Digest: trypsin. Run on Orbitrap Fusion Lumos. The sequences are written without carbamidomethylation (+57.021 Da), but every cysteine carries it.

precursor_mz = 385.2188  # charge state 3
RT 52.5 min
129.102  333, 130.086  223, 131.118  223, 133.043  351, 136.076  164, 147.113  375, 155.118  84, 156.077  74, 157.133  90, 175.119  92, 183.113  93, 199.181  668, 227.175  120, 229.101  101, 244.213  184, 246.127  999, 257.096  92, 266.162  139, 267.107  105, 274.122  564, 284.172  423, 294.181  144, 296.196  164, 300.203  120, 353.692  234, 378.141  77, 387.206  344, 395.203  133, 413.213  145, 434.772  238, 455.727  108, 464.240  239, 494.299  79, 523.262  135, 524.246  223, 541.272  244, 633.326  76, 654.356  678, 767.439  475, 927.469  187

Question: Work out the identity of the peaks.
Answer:
| m/z | ion |
|---|---|
| 147.11 | y1 +K |
| 284.17 | y2 +H |
| 413.21 | y3 +E |
| 541.27 | y4 +Q |
| 654.36 | y5 +L |
| 767.44 | y6 +L |
| 927.47 | y7 +C |
| 464.24 | y7++ |
| 227.18 | b2 +LL |
| 387.21 | b3 +C |
| 129.10 | y1-H2O |
| 130.09 | y1-NH3 |
| 266.16 | y2-H2O |
| 395.20 | y3-H2O |
| 523.26 | y4-H2O |
| 524.25 | y4-NH3 |
| 455.73 | y7-NH3++ |
| 199.18 | a2 |
| 246.13 | internal LC-CO |
| 267.11 | internal EH |
| 274.12 | internal LC |
| 133.04 | imm(C(cam)) |

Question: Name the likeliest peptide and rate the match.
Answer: LLCLLQEHK
ID confidence: 99%